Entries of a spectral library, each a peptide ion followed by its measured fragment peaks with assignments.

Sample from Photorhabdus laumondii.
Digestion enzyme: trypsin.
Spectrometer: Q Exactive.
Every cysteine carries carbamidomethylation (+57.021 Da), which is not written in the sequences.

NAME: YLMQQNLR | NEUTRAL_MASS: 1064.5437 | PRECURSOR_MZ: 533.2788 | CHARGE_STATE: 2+
> 84.045  72 = Imm-Q-NH3
> 84.082  109
> 86.097  547 = Imm-L/I
> 101.072  57 = Imm-Q
> 102.056  79
> 104.053  928 = Imm-M
> 110.072  83
> 113.071  70
> 127.050  41
> 129.066  43
> 129.103  203
> 130.086  102
> 136.076  999 = Imm-Y
> 145.061  91
> 147.113  288
> 149.074  44
> 157.134  56
> 161.075  68
> 173.056  108
> 175.119  201 = y1
> 185.129  37
> 210.088  146
> 217.137  57
> 218.150  397
> 233.096  54
> 246.181  46
> 249.160  909 = a2
> 259.074  63
> 260.106  48 = int(MQ)
> 261.090  79
> 272.069  51
> 276.101  48
> 277.155  348 = b2
> 288.136  55
> 290.081  57
> 303.203  287
> 304.096  73
> 304.161  107
> 305.164  123
> 316.129  124
> 320.680  39
> 347.195  54
> 387.165  42
> 395.207  53 = y6^2
> 402.246  64 = y3
> 416.285  43
> 447.217  63
> 473.309  169
> 516.248  71
> 530.305  219 = y4
> 548.320  82
> 561.337  40
> 633.340  403
> 641.338  82 = y5-NH3
> 658.365  397 = y5
> 662.388  83
> 744.371  117
> 762.382  462
> 772.375  45 = y6-NH3
> 775.467  45
> 789.404  942 = y6
> 893.425  83
> 902.488  144 = y7
> 950.440  84
$$$$
Estimated confidence: 99%

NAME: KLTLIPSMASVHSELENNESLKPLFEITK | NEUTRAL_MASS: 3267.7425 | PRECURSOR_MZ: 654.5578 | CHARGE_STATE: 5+
> 230.150  54 = y2-H2O
> 242.186  129 = b2
> 248.161  250 = y2
> 310.213  97 = int(LTL-H2O)
> 328.223  120 = int(LTL)
> 343.234  71 = b3
> 355.271  95
> 355.668  65
> 361.245  95 = y3
> 387.172  59 = int(PSMA)
> 428.323  141 = a4
> 438.308  154 = b4-H2O
> 439.294  81 = b4-NH3
> 456.318  999 = b4
> 487.255  102 = int(PLFE)
> 541.408  333 = a5
> 551.392  149 = b5-H2O
> 552.388  65 = b5-H2O iso1
> 555.260  64
> 569.403  972 = b5
> 588.358  124 = y10^2
> 600.341  60 = int(PLFEI)
> 637.358  57 = y5
> 652.878  58 = y11^2
> 671.346  87
> 671.591  129
> 671.841  125
> 675.845  495
> 676.095  671
> 676.346  510
> 709.901  53 = y12^2
> 710.037  169 = y18^3
> 735.478  95 = b7-H2O
> 753.487  146 = b7
> 763.332  63
> 766.922  96 = y13^2
> 772.070  129 = y20^3
> 790.081  59
> 795.750  302 = y21^3
> 797.843  57
> 798.345  84
> 831.444  83 = y14^2
> 833.760  67
> 839.431  287 = y22^3
> 847.493  865 = y7
> 862.436  95
> 868.440  430 = y23^3
> 871.768  380
> 887.983  115 = y15^2
> 894.789  103
> 895.120  213
> 900.792  510 = y24^3
> 952.510  87 = y16^2
> 975.589  163 = y8
> 996.020  306 = y17^2
> 1009.471  118
> 1064.552  294 = y18^2
> 1088.676  65 = y9
> 1114.585  64
> 1122.552  109
> 1157.601  69 = y20^2
> 1168.542  56
> 1175.706  134 = y10
> 1307.153  53
$$$$
Estimated confidence: 99%

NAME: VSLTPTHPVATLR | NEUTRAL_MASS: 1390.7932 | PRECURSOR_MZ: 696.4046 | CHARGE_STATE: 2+
> 101.072  70
> 110.072  151 = Imm-H
> 129.103  175
> 136.076  89
> 141.102  103
> 145.097  97 = int(AT-CO)
> 147.113  48
> 159.113  55 = a2
> 167.082  47
> 169.097  109 = b2-H2O
> 173.092  134 = int(AT)
> 175.089  44
> 175.119  89 = y1
> 185.092  48
> 187.108  139 = b2
> 187.145  52 = int(LT-CO)
> 201.124  72 = int(SL)
> 203.085  94
> 215.140  102 = int(LT)
> 254.114  63
> 270.145  52
> 275.208  70
> 276.102  111
> 282.181  276 = b3-H2O
> 284.160  56 = int(SLT-H2O)
> 292.129  87
> 300.190  79 = b3
> 302.171  87 = int(SLT)
> 316.170  51
> 336.167  47 = int(PTH)
> 383.229  81 = b4-H2O
> 397.239  172 = y7^2
> 401.240  181 = b4
> 469.243  50
> 496.289  576 = y9^2
> 533.295  45
> 545.300  44
> 546.812  259 = y10^2
> 597.335  50
> 603.355  51 = y11^2
> 637.861  48 = y12-H2O^2
> 646.871  147 = y12^2
> 656.410  621 = y6
> 687.401  156 = precursor-H2O^2
> 706.360  42
> 707.363  51
> 708.399  54 = a7
> 736.404  53 = b7
> 777.361  81
> 793.476  106 = y7
> 809.452  134
> 816.444  54
> 816.943  105
> 817.447  133
> 876.431  117
> 894.514  81 = y8
> 901.491  56
> 974.544  59 = y9-NH3
> 989.520  60
> 991.569  999 = y9
> 1035.548  48
> 1036.551  108
> 1090.564  51
> 1092.617  121 = y10
$$$$
Estimated confidence: 99%

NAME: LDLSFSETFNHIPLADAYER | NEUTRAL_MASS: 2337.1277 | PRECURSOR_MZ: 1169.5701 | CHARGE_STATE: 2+
> 175.119  88 = y1
> 201.123  16 = a2
> 229.118  27 = b2
> 304.162  16 = y2
> 342.204  19 = b3
> 411.223  24 = b4-H2O
> 429.235  23 = b4
> 445.207  29
> 467.225  22 = y3
> 538.262  218 = y4
> 613.310  16
> 653.290  51 = y5
> 724.325  49 = y6
> 773.885  20 = y13^2
> 774.380  29 = y13^2 iso1
> 829.385  16
> 837.411  20 = y7
> 838.409  22 = y14^2
> 853.410  15
> 869.134  34
> 869.470  46
> 869.803  36
> 875.005  62
> 875.148  17
> 875.529  82
> 875.806  31
> 881.925  34 = y15^2
> 893.424  18 = b8
> 917.439  20 = y8-NH3
> 934.464  999 = y8
> 955.458  29 = y16^2
> 990.466  15 = y17-NH3^2
> 998.977  34 = y17^2
> 1047.020  21
> 1047.545  167 = y9
> 1055.519  86 = y18^2
> 1063.485  27
> 1119.115  81
> 1152.061  18
> 1154.529  24 = b10
> 1160.572  55 = precursor-H2O^2
> 1161.068  139 = precursor-NH3^2
> 1176.572  23
> 1184.608  103 = y10
> 1246.585  16
> 1247.601  34
> 1263.603  64 = a11
> 1273.589  25 = b11-H2O
> 1274.577  25 = b11-NH3
> 1291.597  211 = b11
> 1298.651  98 = y11
> 1312.210  46
> 1359.668  18
> 1376.685  49 = a12
> 1386.677  22 = b12-H2O
> 1387.663  39 = b12-NH3
> 1404.681  238 = b12
> 1445.720  73 = y12
> 1546.767  72 = y13
> 1675.809  35 = y14
> 1688.817  23
> 1762.846  54 = y15
> 1800.887  33 = b16
> 2053.964  38
$$$$
Estimated confidence: 99%

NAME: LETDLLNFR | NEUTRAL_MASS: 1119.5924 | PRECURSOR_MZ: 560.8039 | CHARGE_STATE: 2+
> 84.045  33 = Imm-E-H2O
> 84.082  29
> 86.097  999 = Imm-L/I
> 87.056  19 = Imm-N
> 88.040  20 = Imm-D
> 102.055  107 = Imm-E
> 110.072  19
> 120.081  61 = Imm-F
> 129.103  93
> 131.082  129
> 136.076  27
> 143.118  132
> 147.113  22
> 159.077  70
> 171.113  70
> 173.092  34
> 175.119  102 = y1
> 183.077  22
> 183.149  27
> 185.093  18
> 189.087  20 = int(TD-CO)
> 197.129  37
> 199.181  19
> 201.123  37 = int(DL-CO)
> 211.144  19
> 215.139  668 = a2
> 217.082  37 = int(TD)
> 229.117  23 = int(DL)
> 235.108  29
> 243.134  416 = b2
> 274.103  37
> 298.103  29
> 316.113  26
> 322.188  48 = y2
> 330.166  46 = int(TDL)
> 344.184  21 = b3
> 383.193  37
> 419.204  35 = y3-NH3
> 436.231  164 = y3
> 441.200  31 = b4-H2O
> 451.268  20
> 459.207  27 = b4
> 502.300  21
> 549.315  249 = y4
> 551.797  31 = precursor-H2O^2
> 580.310  78
> 587.325  18
> 630.843  25
> 650.371  39
> 662.399  298 = y5
> 693.393  122
> 777.426  194 = y6
> 806.482  29
> 819.470  20
> 820.477  53
> 834.447  18
> 835.414  87
> 860.460  21 = y7-H2O
> 861.451  18 = y7-NH3
> 878.473  720 = y7
> 921.503  45
> 949.516  90
> 989.505  72 = y8-H2O
> 1007.516  146 = y8
$$$$
Estimated confidence: 99%

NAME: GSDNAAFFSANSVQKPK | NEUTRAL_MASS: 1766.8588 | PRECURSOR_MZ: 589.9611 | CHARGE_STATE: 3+
> 127.051  340 = b2-H2O
> 129.103  312 = y1-H2O
> 145.061  424 = b2
> 147.113  168 = y1
> 185.056  174 = int(SD-H2O)
> 186.088  229 = int(NA)
> 191.118  283 = int(AF-CO)
> 199.181  97
> 202.083  109 = int(NS)
> 203.067  112 = int(SD)
> 215.139  165
> 219.113  268 = int(AF)
> 226.155  113 = y2-H2O
> 230.078  376 = int(DN)
> 239.151  138
> 240.134  154
> 242.077  323 = b3-H2O
> 243.134  89
> 244.166  811 = y2
> 257.125  204 = int(NAA)
> 257.161  192 = int(QK)
> 267.150  324 = int(FF-CO)
> 288.135  88
> 290.151  137 = int(AAF)
> 295.145  116 = int(FF)
> 301.115  335 = int(DNA)
> 311.099  97
> 327.130  148
> 329.109  202
> 355.125  198
> 357.104  265 = b4-NH3
> 372.152  176 = int(DNAA)
> 372.261  283 = y3
> 382.135  115
> 400.147  228
> 410.131  134
> 428.142  276 = b5-NH3
> 436.255  106 = y8^2
> 445.168  179 = b5
> 479.770  354 = y9^2
> 481.169  99
> 499.178  90 = b6-NH3
> 500.319  297 = y4
> 553.305  650 = y10^2
> 599.389  220 = y5
> 617.834  89 = y11-H2O^2
> 618.334  89 = y11-H2O^2 iso1
> 626.839  685 = y11^2
> 662.358  695 = y12^2
> 686.421  373 = y6
> 694.343  237
> 697.876  301 = y13^2
> 754.897  175 = y14^2
> 783.440  99 = y7-NH3
> 800.464  532 = y7
> 803.900  111 = y15-NH3^2
> 812.412  190 = y15^2
> 871.501  447 = y8
> 891.421  132
> 941.507  161 = y9-NH3
> 958.533  999 = y9
> 1088.576  90 = y10-NH3
> 1105.602  619 = y10
> 1252.675  255 = y11
$$$$
Estimated confidence: 99%